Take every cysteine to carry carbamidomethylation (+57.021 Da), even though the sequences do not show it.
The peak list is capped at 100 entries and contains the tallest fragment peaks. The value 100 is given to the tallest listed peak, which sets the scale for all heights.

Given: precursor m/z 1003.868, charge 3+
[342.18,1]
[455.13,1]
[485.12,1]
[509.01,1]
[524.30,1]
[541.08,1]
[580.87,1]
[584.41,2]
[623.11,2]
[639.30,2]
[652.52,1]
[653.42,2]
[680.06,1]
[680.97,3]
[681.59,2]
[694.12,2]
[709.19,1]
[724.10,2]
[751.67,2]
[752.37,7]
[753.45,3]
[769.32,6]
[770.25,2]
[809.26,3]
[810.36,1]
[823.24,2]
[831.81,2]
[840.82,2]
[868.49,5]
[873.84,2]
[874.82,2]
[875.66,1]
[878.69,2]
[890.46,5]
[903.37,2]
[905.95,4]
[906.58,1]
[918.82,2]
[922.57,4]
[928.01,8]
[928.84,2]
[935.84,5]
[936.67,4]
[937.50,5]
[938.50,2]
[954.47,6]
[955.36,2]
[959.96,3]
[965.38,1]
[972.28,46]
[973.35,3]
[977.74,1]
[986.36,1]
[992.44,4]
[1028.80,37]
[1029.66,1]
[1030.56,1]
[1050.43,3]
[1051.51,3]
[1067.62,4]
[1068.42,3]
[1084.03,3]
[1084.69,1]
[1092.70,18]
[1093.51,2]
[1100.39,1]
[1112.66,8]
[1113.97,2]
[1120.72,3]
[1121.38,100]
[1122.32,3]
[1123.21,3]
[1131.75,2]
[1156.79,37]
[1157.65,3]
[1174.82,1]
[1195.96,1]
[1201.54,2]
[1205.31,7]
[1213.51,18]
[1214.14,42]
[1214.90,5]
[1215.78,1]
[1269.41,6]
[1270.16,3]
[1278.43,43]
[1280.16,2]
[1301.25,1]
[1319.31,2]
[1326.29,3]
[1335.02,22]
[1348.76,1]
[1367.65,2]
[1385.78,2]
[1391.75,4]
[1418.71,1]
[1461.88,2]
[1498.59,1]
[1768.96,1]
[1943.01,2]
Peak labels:
  584.41 b(5)
  752.37 b(7)-NH3
  753.45 b(7)-NH3 isotope
  769.32 b(7)
  770.25 b(7) isotope
  928.01 y(26)³⁺
  937.50 b(9)-NH3
  938.50 b(9)-NH3 isotope
  954.47 b(9)
  955.36 b(9) isotope
  972.28 y(18)²⁺
  1028.80 y(19)²⁺
  1050.43 b(10)-NH3
  1067.62 b(10)
  1092.70 y(20)²⁺
  1112.66 y(10)
  1121.38 y(21)²⁺
  1156.79 y(22)²⁺
  1213.51 y(11)
  1278.43 y(24)²⁺
  1335.02 y(25)²⁺
  1385.78 y(13)
ID: VEILENAGQLPLAYITATTHGLTEIADR
Chance of being right: 0.99
Mods: none
Molecular formula: C133H217N35O44
Matched intensity: 64%
Cleavages seen: 12 of 27

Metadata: Taxonomy: Oryza sativa. Experimental condition: material: undifferentiated cultured cells; extract: tryptic digest. Digestion: trypsin. Data were collected on LTQ Orbitrap. Fragment m/z values are accurate only to about 0.5.